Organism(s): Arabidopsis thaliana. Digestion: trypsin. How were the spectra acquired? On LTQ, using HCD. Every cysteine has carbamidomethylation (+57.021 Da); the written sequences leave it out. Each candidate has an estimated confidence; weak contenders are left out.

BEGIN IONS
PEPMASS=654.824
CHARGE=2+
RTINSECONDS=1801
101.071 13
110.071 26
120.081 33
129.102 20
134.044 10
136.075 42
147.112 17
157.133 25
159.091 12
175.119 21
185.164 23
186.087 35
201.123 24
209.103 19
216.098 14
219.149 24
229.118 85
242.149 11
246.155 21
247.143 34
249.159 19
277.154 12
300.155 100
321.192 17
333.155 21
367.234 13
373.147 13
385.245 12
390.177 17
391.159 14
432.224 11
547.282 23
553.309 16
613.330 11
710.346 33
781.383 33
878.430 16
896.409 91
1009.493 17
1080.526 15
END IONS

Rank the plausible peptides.
LDAIDAYTAEAR
Reliability: confident, 99%
Next best: -

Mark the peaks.
175.119: y1
246.155: y2
547.282: y5
710.346: y6
781.383: y7
896.409: y8
1009.493: y9
1080.526: y10
229.118: b2
300.155: b3
201.123: a2
136.075: immonium Y

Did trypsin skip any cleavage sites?
No, none.

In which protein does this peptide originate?
ABC transporter F family member 3 (ABCF3, Q8H0V6), residues 307 to 318; number of other genes with the same peptide: 2.

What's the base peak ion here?
mz=300.155; ion=b3; description=the first 3 residues (LDA), charge 1+